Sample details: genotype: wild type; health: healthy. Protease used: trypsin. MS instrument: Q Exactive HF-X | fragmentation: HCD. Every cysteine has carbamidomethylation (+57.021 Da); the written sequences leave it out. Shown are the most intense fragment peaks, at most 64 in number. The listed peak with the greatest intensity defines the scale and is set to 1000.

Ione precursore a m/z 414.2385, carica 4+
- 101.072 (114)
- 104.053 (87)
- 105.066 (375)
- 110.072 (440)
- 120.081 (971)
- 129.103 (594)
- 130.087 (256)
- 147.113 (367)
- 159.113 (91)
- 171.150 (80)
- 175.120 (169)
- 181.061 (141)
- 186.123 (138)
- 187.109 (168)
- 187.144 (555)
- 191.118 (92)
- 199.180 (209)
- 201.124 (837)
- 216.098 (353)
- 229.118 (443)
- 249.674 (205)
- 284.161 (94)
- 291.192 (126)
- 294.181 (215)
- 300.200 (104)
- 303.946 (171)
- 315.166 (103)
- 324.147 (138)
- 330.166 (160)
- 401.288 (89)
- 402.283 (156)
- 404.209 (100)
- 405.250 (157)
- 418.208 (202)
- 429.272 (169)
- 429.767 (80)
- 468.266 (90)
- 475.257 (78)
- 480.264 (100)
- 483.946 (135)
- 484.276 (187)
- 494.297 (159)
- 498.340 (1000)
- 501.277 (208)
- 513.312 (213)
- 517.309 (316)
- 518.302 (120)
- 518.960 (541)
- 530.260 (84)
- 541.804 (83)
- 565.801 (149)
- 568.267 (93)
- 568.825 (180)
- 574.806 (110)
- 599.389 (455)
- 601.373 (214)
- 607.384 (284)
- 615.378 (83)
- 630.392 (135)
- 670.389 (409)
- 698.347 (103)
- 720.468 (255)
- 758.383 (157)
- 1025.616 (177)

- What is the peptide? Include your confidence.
  1. VSQGKEPAHLLSLFK, probability 99%

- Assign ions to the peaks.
  120.081 immonium F, 129.103 y1-18, 518.960 y14^3+, 110.072 immonium H, 670.389 y12^2+, 147.113 y1, 607.384 y5, 130.087 y1-17, 720.468 y6, 294.181 y2, 513.312 y9^2+, 568.825 y10-18^2+, 1025.616 y9, 429.272 y7^2+, 187.109 b2, 494.297 y4, 101.072 immonium Q, 315.166 b3, 159.113 a2

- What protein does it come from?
  Scinderin (Scin, Q60604), residues 473 to 487.